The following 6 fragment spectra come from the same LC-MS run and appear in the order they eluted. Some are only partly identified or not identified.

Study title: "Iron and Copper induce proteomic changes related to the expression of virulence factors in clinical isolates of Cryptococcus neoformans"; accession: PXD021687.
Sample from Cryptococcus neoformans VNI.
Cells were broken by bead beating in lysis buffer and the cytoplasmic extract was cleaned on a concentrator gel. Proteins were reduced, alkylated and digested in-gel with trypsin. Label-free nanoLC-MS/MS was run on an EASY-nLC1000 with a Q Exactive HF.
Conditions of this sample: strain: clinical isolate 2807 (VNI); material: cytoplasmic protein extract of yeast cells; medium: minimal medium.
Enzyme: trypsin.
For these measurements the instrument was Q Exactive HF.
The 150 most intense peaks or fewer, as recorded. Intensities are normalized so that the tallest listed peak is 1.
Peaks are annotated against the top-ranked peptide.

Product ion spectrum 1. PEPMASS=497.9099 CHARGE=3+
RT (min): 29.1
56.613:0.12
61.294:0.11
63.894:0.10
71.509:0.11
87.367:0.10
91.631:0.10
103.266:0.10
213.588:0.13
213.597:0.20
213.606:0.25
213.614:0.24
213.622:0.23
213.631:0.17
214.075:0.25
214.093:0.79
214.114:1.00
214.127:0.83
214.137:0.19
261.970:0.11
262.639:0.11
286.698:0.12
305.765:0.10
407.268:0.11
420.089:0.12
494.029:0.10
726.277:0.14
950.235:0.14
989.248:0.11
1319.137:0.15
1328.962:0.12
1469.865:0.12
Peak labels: no ion series assigned
Candidates:
#1 ELPSPPSDAYLM[+15.9949]R (weak, 45%)

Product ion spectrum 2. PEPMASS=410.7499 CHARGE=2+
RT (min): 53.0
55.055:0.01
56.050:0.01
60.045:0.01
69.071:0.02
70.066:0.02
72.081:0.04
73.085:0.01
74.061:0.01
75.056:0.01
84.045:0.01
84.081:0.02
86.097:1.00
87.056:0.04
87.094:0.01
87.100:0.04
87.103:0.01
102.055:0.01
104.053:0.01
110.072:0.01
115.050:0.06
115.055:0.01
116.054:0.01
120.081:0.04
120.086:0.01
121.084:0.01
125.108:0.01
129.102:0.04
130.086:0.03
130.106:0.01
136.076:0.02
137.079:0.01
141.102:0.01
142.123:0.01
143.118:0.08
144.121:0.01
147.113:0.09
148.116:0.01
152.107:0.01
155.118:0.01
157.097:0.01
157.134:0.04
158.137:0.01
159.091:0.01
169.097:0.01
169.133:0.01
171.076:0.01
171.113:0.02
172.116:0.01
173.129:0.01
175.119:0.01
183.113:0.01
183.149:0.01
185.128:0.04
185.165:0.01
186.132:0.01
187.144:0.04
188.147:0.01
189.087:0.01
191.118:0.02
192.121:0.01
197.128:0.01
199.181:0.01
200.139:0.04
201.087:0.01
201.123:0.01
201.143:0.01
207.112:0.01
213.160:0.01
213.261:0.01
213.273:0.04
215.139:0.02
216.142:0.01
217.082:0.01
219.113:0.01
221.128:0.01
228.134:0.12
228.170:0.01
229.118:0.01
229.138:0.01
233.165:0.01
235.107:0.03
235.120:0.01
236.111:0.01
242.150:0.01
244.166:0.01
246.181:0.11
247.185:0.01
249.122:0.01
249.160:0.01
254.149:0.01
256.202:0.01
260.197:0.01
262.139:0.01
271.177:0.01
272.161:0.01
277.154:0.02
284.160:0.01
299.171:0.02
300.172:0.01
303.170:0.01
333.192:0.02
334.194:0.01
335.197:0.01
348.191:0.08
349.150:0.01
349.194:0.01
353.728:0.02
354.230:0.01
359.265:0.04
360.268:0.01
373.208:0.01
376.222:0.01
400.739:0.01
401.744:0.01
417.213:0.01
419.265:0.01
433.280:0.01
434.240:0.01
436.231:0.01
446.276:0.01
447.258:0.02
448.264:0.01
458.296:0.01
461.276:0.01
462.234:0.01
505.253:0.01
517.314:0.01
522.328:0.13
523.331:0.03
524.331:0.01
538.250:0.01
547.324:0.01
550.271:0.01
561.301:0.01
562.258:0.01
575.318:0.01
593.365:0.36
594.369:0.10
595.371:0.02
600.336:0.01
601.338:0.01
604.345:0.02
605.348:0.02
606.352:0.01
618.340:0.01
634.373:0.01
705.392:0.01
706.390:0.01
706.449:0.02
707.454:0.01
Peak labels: 147.113 (y1+) | 246.181 (y2+) | 359.265 (y3+) | 522.328 (y4+) | 593.365 (y5+) | 706.449 (y6+) | 353.728 (y6++) | 115.050 (b2+) | 228.134 (b3+) | 299.171 (b4+) | 462.234 (b5+) | 575.318 (b6+) | 129.102 (y1-H2O+) | 130.086 (y1-NH3+) | 228.170 (y2-H2O+) | 87.056 (a2+) | 200.139 (a3+) | 271.177 (a4+) | 434.240 (a5+) | 547.324 (a6+) | 401.744 (p-H2O++) | 143.118 (internal GI-CO) | 157.134 (internal IA-CO) | 171.113 (internal GI) | 185.128 (internal IA) | 185.165 (internal IV-CO) | 207.112 (internal AY-CO) | 213.160 (internal IV) | 235.107 (internal AY) | 242.150 (internal GIA) | 249.160 (internal YI-CO) | 277.154 (internal YI) | 348.191 (internal IAY) | 376.222 (internal YIV) | 447.258 (internal AYIV) | 461.276 (internal IAYI) | 72.081 (imm. V) | 84.081 (imm. K-NH3) | 86.097 (imm. L/I) | 136.076 (imm. Y) | 73.085 (imm. V iso1) | 87.100 (imm. L/I iso1) | 116.054 (b2+ iso1) | 130.106 (y1-H2O+ iso1) | 137.079 (imm. Y iso1) | 144.121 (internal GI-CO iso1) | 148.116 (y1+ iso1) | 158.137 (internal IA-CO iso1) | 172.116 (internal GI iso1) | 186.132 (internal IA iso1) | 201.143 (a3+ iso1) | 229.138 (b3+ iso1) | 236.111 (internal AY iso1) | 247.185 (y2+ iso1) | 300.172 (b4+ iso1) | 349.194 (internal IAY iso1) | 354.230 (y6++ iso1) | 360.268 (y3+ iso1) | 448.264 (internal AYIV iso1) | 523.331 (y4+ iso1) | 524.331 (y4+ iso2) | 594.369 (y5+ iso1) | 595.371 (y5+ iso2) | 707.454 (y6+ iso1)
Candidates:
#1 GGIAYIVK (strong, 95%)
Intensity explained: 82%
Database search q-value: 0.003
From protein: 2-isopropylmalate synthase (CNAG_05496, J9VZR6)
Residues the ladder does not order: none

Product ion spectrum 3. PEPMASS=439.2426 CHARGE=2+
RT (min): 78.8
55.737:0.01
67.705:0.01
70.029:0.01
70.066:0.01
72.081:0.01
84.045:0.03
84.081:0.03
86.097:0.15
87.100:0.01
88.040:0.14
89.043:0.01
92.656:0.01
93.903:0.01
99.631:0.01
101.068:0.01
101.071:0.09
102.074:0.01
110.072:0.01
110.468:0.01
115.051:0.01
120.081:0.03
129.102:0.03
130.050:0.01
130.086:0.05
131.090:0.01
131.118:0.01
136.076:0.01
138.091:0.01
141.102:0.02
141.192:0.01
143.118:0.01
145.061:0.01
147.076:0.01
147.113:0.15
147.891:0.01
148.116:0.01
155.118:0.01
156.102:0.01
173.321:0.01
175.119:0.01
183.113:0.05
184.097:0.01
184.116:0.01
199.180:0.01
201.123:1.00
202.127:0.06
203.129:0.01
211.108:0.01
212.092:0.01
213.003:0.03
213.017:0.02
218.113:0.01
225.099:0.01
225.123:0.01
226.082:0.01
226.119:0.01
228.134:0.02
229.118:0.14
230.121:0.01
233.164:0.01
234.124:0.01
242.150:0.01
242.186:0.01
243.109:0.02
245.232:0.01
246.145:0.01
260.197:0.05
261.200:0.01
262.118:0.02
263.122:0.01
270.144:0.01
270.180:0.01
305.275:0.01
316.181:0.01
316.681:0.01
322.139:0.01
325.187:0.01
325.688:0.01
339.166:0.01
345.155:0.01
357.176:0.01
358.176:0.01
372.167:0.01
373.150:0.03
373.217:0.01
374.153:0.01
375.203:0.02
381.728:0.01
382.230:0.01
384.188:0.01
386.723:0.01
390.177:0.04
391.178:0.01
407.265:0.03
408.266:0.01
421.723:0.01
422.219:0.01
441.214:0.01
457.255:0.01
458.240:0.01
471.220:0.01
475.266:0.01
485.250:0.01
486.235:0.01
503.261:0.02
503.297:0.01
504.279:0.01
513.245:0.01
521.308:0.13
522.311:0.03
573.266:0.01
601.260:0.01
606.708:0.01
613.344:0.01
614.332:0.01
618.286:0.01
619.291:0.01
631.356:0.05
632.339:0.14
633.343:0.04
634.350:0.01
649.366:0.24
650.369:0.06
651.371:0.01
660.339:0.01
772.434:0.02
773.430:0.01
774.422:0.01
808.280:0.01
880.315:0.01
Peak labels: 147.113 (y1+) | 521.308 (y5+) | 649.366 (y6+) | 325.187 (y6++) | 229.118 (b2+) | 357.176 (b3+) | 129.102 (y1-H2O+) | 130.086 (y1-NH3+) | 504.279 (y5-NH3+) | 632.339 (y6-NH3+) | 211.108 (b2-H2O+) | 339.166 (b3-H2O+) | 201.123 (a2+) | 228.134 (internal VQ) | 375.203 (internal AFGV) | 72.081 (imm. V) | 84.045 (imm. E-H2O) | 84.081 (imm. K-NH3) | 101.071 (imm. Q) | 120.081 (imm. F) | 102.074 (imm. Q iso1) | 131.090 (y1-NH3+ iso1) | 148.116 (y1+ iso1) | 202.127 (a2+ iso1) | 203.129 (a2+ iso2) | 230.121 (b2+ iso1) | 325.688 (y6++ iso1) | 358.176 (b3+ iso1) | 522.311 (y5+ iso1) | 633.343 (y6-NH3+ iso1) | 634.350 (y6-NH3+ iso2) | 650.369 (y6+ iso1) | 651.371 (y6+ iso2)
Candidates:
#1 EVQAFGVK (very weak, 35%)

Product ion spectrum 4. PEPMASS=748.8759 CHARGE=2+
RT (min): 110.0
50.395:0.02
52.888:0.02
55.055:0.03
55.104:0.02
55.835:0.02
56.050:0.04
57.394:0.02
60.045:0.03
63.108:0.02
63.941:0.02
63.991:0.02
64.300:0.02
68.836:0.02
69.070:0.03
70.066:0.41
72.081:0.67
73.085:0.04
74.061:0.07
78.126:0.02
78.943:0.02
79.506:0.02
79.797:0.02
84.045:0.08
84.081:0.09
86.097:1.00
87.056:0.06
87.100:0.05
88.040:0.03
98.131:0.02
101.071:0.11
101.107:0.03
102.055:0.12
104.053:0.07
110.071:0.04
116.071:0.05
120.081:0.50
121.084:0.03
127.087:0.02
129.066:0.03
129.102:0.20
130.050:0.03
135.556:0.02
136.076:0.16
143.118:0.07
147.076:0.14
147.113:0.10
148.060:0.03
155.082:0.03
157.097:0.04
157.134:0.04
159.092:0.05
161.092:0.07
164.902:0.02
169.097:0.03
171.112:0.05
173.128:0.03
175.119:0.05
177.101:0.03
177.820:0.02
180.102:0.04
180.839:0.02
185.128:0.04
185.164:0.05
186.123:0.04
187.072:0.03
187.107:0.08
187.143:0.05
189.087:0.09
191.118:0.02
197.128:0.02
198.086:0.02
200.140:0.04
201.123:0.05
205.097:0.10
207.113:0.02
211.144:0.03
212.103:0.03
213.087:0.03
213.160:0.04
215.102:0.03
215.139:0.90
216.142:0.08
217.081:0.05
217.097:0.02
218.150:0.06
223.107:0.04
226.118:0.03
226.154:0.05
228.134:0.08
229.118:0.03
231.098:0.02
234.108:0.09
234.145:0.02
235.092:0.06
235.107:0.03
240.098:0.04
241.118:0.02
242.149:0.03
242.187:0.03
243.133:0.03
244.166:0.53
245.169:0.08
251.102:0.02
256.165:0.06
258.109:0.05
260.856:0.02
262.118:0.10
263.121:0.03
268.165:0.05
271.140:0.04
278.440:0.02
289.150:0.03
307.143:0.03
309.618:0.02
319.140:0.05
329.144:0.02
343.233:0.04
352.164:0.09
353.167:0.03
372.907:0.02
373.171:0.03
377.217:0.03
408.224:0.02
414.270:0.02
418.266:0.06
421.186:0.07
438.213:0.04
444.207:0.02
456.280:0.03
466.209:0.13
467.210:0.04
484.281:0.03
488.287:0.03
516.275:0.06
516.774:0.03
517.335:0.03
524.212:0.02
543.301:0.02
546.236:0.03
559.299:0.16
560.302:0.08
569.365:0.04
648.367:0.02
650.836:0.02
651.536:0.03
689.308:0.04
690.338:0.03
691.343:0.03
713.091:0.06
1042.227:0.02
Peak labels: no ion series assigned
Candidates: unidentified

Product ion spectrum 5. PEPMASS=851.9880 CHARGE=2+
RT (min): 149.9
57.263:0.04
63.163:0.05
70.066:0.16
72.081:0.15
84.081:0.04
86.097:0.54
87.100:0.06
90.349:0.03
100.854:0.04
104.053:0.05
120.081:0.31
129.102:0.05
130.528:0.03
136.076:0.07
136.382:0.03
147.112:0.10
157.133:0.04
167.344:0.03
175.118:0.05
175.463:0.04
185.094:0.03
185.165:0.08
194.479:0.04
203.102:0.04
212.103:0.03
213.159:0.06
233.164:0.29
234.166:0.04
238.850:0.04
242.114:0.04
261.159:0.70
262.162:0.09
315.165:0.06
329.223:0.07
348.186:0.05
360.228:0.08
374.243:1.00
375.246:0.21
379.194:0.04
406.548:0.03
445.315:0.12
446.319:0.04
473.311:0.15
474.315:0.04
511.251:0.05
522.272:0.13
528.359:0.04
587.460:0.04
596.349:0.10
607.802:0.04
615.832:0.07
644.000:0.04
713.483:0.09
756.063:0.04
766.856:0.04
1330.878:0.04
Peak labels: 147.112 (y1+) | 522.272 (y4+) | 615.832 (y11++) | 261.159 (b2+) | 374.243 (b3+) | 473.311 (b4+) | 129.102 (y1-H2O+) | 233.164 (a2+) | 445.315 (a4+) | 185.165 (internal IV-CO) | 213.159 (internal IV) | 70.066 (imm. P) | 72.081 (imm. V) | 84.081 (imm. K-NH3) | 86.097 (imm. L/I) | 104.053 (imm. M) | 120.081 (imm. F) | 87.100 (imm. L/I iso1) | 234.166 (a2+ iso1) | 262.162 (b2+ iso1) | 375.246 (b3+ iso1) | 446.319 (a4+ iso1) | 474.315 (b4+ iso1)
Candidates:
#1 FIIVPDLLAQAPMFK (very weak, 30%)

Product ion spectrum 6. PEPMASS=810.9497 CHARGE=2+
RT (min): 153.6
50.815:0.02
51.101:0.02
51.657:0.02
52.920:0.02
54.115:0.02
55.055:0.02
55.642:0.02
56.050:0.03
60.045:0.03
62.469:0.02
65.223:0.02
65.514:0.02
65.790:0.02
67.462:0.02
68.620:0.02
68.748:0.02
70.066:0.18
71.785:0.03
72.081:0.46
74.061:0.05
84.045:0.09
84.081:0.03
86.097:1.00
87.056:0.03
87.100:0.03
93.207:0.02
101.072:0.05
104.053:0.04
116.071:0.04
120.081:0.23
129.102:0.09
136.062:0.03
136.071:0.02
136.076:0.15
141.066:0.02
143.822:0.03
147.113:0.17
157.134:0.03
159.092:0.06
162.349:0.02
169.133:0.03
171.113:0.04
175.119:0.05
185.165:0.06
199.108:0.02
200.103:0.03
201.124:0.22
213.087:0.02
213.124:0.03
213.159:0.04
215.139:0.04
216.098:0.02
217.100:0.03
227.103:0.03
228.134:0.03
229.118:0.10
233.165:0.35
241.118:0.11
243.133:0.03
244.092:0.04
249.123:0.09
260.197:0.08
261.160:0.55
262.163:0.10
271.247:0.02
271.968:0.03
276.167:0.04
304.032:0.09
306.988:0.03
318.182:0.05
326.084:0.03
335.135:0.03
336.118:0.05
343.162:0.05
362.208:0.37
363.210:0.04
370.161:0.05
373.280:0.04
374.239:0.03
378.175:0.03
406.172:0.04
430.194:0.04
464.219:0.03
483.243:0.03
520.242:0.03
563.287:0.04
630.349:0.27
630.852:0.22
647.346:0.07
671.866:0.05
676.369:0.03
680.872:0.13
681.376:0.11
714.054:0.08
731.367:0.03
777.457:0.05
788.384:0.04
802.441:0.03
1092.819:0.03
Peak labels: no ion series assigned
Candidates: no peptide assigned